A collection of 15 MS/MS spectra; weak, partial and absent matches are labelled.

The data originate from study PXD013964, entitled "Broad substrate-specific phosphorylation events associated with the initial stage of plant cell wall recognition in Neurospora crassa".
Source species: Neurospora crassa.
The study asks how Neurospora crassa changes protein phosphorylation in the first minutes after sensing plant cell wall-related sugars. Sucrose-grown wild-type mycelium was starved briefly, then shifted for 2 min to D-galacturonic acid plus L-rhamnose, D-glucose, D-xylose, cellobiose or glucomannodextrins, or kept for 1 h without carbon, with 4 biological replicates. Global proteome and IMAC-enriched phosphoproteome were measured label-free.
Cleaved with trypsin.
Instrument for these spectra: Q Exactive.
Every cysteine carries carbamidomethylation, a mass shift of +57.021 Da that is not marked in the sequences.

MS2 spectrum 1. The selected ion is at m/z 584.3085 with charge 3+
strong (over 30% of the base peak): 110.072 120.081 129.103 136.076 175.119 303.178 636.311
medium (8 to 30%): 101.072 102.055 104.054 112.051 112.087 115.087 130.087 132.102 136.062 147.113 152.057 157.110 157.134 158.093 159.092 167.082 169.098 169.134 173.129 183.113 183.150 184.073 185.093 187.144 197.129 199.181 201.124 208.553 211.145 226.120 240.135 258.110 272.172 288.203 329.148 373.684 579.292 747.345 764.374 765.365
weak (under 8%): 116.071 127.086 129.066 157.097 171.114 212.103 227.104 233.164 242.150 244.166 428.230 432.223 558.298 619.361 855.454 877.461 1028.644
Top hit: TKQEALTTLQGFEQR isolated at M+1
Estimated probability: 99%
Modified residues: none | Precursor neutral mass: 1749.904 Da (M+1 peak)
Annotated peaks:
101.072: Q immonium
102.055: E immonium
112.087: R-NH3 immonium
120.081: F immonium
157.110: y1-H2O
158.093: y1-NH3
175.119: y1
303.178: y2
329.148: internal QEA
373.684: y6-H2O++
428.230: b8-H2O++
432.223: y3
558.298: b5
579.292: y4
636.311: y5
747.345: y6-NH3
764.374: y6
855.454: b8-H2O
877.461: y7

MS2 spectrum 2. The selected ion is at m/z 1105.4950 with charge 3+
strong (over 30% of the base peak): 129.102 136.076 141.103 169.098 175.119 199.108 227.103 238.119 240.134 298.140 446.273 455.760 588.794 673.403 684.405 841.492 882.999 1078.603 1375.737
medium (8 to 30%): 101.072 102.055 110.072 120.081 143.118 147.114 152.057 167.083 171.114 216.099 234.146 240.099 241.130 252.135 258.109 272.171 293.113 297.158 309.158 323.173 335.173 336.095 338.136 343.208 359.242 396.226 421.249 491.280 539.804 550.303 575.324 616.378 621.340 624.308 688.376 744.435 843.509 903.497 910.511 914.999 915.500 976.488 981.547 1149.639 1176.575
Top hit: none found
Precursor neutral mass: 3313.463 Da

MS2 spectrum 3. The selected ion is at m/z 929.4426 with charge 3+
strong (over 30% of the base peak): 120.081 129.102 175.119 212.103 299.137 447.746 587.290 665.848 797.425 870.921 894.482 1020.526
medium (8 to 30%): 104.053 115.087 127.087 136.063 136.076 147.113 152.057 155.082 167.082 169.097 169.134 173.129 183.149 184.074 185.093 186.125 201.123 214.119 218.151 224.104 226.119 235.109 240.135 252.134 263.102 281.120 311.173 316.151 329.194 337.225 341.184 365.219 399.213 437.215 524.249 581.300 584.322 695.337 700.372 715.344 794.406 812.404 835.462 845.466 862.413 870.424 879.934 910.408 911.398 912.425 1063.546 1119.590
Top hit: FDTPGPLSENVLSPNVGS[+79.9663]PPLGSNGPR isolated at M+1
Estimated probability: 80%
Precursor neutral mass: 2785.306 Da (M+1 peak)
Annotated peaks:
120.081: F immonium
175.119: y1
235.109: a2
252.134: internal PGP
263.102: b2
299.137: internal SPN
311.173: internal PNV
329.194: y3
365.219: internal PGPL
399.213: y8++
447.746: y9++
587.290: y6
665.848: y14-H3PO4++
700.372: y7
797.425: y8
894.482: y9
1020.526: y11-H3PO4
1119.590: y12-H3PO4

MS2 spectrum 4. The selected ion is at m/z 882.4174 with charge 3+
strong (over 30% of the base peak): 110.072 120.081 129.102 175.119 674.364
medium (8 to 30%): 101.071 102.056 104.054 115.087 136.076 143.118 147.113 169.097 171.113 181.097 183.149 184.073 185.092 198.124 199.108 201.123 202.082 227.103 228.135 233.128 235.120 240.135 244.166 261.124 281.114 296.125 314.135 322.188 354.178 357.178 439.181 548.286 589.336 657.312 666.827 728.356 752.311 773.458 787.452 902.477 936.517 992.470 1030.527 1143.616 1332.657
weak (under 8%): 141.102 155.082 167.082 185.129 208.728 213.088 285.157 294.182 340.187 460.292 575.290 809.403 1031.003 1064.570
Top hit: EAGVVT[+79.9663]PGVDDTPYVQYAIEALTR isolated at M+1
Estimated probability: 35%
Next best: EAGVVTPGVDDT[+79.9663]PYVQYAIEALTR isolated at M+1 (20%); EAGVVTPGVDDTPY[+79.9663]VQYAIEALTR isolated at M+1 (20%)
Precursor neutral mass: 2644.230 Da (M+1 peak)
Annotated peaks for the leading candidate:
101.071: Q immonium
102.056: a1
136.076: Y immonium
175.119: y1
357.178: b4
460.292: y4
589.336: y5
773.458: y7
936.517: y8
1064.570: y9

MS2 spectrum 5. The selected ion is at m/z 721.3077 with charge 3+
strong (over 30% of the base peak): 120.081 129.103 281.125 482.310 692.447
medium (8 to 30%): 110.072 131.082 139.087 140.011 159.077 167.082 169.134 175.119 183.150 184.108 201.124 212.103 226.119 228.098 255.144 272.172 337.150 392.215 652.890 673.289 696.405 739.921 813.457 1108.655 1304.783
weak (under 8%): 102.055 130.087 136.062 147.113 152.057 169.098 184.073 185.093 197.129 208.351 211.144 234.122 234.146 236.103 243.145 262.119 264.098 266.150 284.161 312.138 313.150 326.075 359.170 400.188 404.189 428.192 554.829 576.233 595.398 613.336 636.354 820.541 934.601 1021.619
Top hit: APSNISAPMTFGS[+79.9663]FPGDNDR isolated at M+1
Estimated probability: 15%
Next best: APSNISAPMT[+79.9663]FGSFPGDNDR isolated at M+1 (15%); APSNIS[+79.9663]APMTFGSFPGDNDR isolated at M+1 (10%)
Precursor neutral mass: 2160.901 Da (M+1 peak)
Annotated peaks for the leading candidate:
120.081: F immonium
169.098: b2
175.119: y1
337.150: y6++
404.189: y3
576.233: y5
673.289: y6

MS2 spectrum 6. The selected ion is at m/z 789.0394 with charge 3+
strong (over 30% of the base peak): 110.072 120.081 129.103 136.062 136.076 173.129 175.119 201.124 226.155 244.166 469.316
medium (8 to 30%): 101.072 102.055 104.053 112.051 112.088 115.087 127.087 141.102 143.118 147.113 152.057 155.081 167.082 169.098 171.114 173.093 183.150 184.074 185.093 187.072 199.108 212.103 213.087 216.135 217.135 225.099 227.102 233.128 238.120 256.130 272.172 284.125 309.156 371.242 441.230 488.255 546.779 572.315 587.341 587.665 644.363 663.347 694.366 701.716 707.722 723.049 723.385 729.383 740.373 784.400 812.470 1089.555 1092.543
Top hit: QGSGPLM[+15.9949]PASAPYPGGPPDSNVPR
Estimated probability: 70%
Precursor neutral mass: 2364.096 Da
Annotated peaks:
101.072: a1
104.053: M immonium
112.088: R-NH3 immonium
136.076: Y immonium
175.119: y1
272.172: y2
371.242: y3
441.230: y8++
546.779: y11++
572.315: y5
784.400: y7
1092.543: y11

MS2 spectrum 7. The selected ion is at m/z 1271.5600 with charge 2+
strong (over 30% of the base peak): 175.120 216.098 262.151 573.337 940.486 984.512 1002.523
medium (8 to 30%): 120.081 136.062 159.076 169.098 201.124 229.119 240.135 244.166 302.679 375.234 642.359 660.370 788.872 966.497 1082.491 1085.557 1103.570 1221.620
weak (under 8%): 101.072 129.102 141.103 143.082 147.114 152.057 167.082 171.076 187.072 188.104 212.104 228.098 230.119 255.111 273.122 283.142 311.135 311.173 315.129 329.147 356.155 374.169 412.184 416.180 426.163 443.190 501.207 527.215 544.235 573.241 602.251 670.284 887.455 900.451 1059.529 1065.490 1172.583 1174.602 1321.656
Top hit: NTGTSTGSFGSGS[+79.9663]FATPGSTSPTLSR
Estimated probability: 40%
Next best: NTGTSTGSFGS[+79.9663]GSFATPGSTSPTLSR (20%); NTGTSTGS[+79.9663]FGSGSFATPGSTSPTLSR (10%); NTGTSTGSFGSGSFATPGSTS[+79.9663]PTLSR (5%)
Precursor neutral mass: 2541.105 Da
Annotated peaks for the leading candidate:
120.081: F immonium
159.076: internal TG
175.120: y1
188.104: a2
201.124: internal LS
216.098: b2
255.111: b3-H2O
262.151: y2
273.122: b3
356.155: b4-H2O
374.169: b4
375.234: y3
443.190: b5-H2O
544.235: b6-H2O
573.337: y5
602.251: b7-NH3
642.359: y6-H2O
660.370: y6
887.455: y9-H2O
984.512: y10-H2O
1002.523: y10
1085.557: y11-H2O
1103.570: y11
1174.602: y12
1321.656: y13

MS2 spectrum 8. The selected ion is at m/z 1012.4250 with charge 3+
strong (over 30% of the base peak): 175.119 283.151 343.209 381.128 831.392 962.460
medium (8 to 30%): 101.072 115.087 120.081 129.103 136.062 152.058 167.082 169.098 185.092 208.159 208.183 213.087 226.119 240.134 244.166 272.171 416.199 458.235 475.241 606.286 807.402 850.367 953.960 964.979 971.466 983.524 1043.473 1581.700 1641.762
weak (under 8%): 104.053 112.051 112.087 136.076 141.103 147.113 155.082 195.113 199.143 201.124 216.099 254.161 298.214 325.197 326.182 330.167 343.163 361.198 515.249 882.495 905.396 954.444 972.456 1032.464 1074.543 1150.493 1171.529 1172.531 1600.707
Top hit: ASSSS[+79.9663]ATLSAAGGGGATSSSGMQPDPQMNWR isolated at M+1
Estimated probability: 15%
Next best: ASSS[+79.9663]SATLSAAGGGGATSSSGMQPDPQMNWR isolated at M+1 (10%); ASS[+79.9663]SSATLSAAGGGGATSSSGMQPDPQMNWR isolated at M+1 (10%); AS[+79.9663]SSSATLSAAGGGGATSSSGMQPDPQMNWR isolated at M+1 (10%)
Precursor neutral mass: 3034.253 Da (M+1 peak)
Annotated peaks for the leading candidate:
101.072: Q immonium
104.053: M immonium
112.087: R-NH3 immonium
175.119: y1
361.198: y2
416.199: y6++
475.241: y3
606.286: y4
831.392: y6
1043.473: y8
1171.529: y9
1172.531: y9 iso1

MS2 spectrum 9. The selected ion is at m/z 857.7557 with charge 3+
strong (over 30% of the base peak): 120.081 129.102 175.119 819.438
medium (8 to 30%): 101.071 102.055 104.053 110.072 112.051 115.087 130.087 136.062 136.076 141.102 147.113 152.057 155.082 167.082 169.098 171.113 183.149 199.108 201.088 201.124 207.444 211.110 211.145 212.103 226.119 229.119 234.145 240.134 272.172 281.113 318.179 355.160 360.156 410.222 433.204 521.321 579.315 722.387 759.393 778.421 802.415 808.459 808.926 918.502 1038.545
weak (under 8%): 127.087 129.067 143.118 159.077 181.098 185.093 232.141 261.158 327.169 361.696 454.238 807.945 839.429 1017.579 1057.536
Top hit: ISISPGSGFSVS[+79.9663]PGAEVVPPLYSSR isolated at M+1
Estimated probability: 40%
Next best: ISIS[+79.9663]PGSGFSVSPGAEVVPPLYSSR isolated at M+1 (40%); ISISPGSGFS[+79.9663]VSPGAEVVPPLYSSR isolated at M+1 (5%)
Precursor neutral mass: 2570.245 Da (M+1 peak)
Annotated peaks for the leading candidate:
102.055: E immonium
120.081: F immonium
136.076: Y immonium
175.119: y1
201.124: b2
226.119: internal PGA
355.160: internal PGAE
361.696: y6++
410.222: y7++
722.387: y6
802.415: y7-NH3
819.438: y7
918.502: y8
1017.579: y9

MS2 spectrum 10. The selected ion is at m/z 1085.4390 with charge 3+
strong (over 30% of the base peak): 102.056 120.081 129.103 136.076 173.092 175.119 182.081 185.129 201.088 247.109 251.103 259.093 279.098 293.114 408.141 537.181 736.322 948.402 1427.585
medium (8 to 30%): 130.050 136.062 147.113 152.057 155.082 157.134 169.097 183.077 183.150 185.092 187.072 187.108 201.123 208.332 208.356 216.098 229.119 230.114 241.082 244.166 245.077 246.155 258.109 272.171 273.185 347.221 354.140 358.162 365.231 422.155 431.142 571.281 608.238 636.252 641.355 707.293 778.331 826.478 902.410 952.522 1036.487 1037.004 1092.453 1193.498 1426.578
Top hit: IATNDNVFADRDDDNTS[+79.9663]DTGSPDNWCTR isolated at M+2
Estimated probability: 25%
Next best: IAT[+79.9663]NDNVFADRDDDNTSDTGSPDNWCTR isolated at M+2 (15%); IATNDNVFADRDDDNT[+79.9663]SDTGSPDNWCTR isolated at M+2 (15%)
Precursor neutral mass: 3253.295 Da (M+2 peak)
Annotated peaks for the leading candidate:
120.081: F immonium
157.134: a2
175.119: y1
185.129: b2
736.322: y5
948.402: y7
1092.453: y9
1193.498: y10

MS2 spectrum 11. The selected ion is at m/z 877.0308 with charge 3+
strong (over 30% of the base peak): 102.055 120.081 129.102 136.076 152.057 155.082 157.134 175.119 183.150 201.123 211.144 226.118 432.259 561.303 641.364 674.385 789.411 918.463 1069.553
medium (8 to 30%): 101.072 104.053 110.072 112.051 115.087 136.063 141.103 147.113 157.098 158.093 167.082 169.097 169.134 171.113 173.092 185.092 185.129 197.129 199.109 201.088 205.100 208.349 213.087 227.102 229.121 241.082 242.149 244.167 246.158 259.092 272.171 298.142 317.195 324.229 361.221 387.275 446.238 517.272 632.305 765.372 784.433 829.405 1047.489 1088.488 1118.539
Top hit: AIGANKGDS[+79.9663]DDEEEAEEDLEASVR
Estimated probability: 90%
Modified residues: phosphorylation on S9 | Precursor neutral mass: 2628.071 Da | Specificity: one end was not made by the enzyme
Annotated peaks:
102.055: E immonium
157.134: a2
158.093: y1-NH3
175.119: y1
185.129: b2
242.149: b3
361.221: y3
432.259: y4
561.303: y5
674.385: y6
789.411: y7
918.463: y8
1047.489: y9
1118.539: y10

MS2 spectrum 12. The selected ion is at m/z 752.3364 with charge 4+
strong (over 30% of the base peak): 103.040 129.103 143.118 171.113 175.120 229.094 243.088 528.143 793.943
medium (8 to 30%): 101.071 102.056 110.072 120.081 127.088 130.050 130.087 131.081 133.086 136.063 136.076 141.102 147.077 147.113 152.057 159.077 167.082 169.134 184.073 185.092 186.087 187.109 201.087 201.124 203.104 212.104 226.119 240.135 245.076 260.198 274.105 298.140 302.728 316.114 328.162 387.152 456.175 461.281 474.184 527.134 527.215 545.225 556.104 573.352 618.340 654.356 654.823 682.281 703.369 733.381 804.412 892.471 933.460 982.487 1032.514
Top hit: VASADEAALES[+79.9663]PTES[+79.9663]VKQVEADSAEAIK isolated at M+1
Estimated probability: 40%
Next best: VASADEAALES[+79.9663]PT[+79.9663]ESVKQVEADSAEAIK isolated at M+1 (30%); VAS[+79.9663]ADEAALES[+79.9663]PTESVKQVEADSAEAIK isolated at M+1 (15%)
Precursor neutral mass: 3005.316 Da (M+1 peak)
Annotated peaks for the leading candidate:
101.071: Q immonium
102.056: E immonium
129.103: y1-H2O
130.087: y1-NH3
143.118: a2
147.113: y1
171.113: b2
240.135: b3-H2O
260.198: y2
274.105: internal SAD
316.114: internal ADE
387.152: internal ADEA
618.340: y6
733.381: y7
804.412: y8
892.471: y17-H3PO4++
933.460: y9
1032.514: y10

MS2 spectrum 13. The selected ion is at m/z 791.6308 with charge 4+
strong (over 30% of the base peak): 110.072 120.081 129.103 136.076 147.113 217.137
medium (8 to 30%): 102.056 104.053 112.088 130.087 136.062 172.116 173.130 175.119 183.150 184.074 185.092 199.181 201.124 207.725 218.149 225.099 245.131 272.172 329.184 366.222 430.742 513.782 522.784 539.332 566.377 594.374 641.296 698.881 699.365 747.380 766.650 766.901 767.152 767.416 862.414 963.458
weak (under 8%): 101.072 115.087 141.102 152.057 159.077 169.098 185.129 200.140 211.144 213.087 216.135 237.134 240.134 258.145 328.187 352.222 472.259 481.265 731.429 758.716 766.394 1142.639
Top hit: S[+79.9663]DSVRGGSDNGSM[+15.9949]ALVHSSPIALARPDLEK isolated at M+1
Estimated probability: 30%
Next best: SDS[+79.9663]VRGGSDNGSM[+15.9949]ALVHSSPIALARPDLEK isolated at M+1 (15%)
Precursor neutral mass: 3162.494 Da (M+1 peak)
Annotated peaks for the leading candidate:
102.056: E immonium
104.053: M immonium
110.072: H immonium
112.088: R-NH3 immonium
129.103: y1-H2O
130.087: y1-NH3
147.113: y1
258.145: y2-H2O
641.296: b7-H3PO4
698.881: y13++
767.416: y14++

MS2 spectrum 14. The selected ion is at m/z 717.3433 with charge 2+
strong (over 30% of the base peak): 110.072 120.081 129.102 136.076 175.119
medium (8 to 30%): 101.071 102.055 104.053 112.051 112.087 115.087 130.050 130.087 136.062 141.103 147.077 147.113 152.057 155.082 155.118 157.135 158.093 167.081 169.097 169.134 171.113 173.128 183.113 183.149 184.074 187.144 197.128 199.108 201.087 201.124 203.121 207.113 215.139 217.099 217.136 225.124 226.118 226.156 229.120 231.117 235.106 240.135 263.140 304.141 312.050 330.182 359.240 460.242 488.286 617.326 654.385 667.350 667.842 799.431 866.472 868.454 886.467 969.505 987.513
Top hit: FSLTSS[+79.9663]IEEAIR isolated at M+1
Estimated probability: 80%
Next best: FSLTS[+79.9663]SIEEAIR isolated at M+1 (5%)
Precursor neutral mass: 1432.672 Da (M+1 peak)
Annotated peaks for the leading candidate:
102.055: E immonium
112.087: R-NH3 immonium
120.081: F immonium
158.093: y1-NH3
175.119: y1
207.113: a2
217.099: b2-H2O
235.106: b2
330.182: b3-H2O
359.240: y3
488.286: y4
617.326: y5
799.431: y7-H3PO4
886.467: y8-H3PO4
987.513: y9-H3PO4

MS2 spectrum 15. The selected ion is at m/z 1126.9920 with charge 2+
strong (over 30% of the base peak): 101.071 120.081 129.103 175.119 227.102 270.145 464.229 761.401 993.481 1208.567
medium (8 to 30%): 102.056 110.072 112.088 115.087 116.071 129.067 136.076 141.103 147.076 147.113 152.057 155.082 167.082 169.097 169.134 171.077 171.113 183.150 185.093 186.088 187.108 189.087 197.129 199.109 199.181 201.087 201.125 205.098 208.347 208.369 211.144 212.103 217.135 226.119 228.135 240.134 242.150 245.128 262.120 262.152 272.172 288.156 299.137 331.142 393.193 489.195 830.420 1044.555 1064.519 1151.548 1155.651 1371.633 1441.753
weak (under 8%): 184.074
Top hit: TSVFGGSFYGSAYS[+79.9663]PSIAMSR isolated at M+1
Estimated probability: 90%
Modified residues: phosphorylation on S14 | Precursor neutral mass: 2251.969 Da (M+1 peak)
Annotated peaks:
112.088: R-NH3 immonium
120.081: F immonium
136.076: Y immonium
167.082: internal PS-H2O
169.097: internal SV-H2O
171.077: b2-H2O
175.119: y1
185.093: internal PS
187.108: internal SV
189.087: b2
201.125: internal SI
205.098: internal FG
245.128: y2-NH3
262.120: internal FGG
262.152: y2
270.145: b3-H2O
288.156: b3
393.193: y3
464.229: y4
761.401: y7
830.420: y8-H3PO4
993.481: y9-H3PO4
1064.519: y10-H3PO4
1151.548: y11-H3PO4
1208.567: y12-H3PO4
1371.633: y13-H3PO4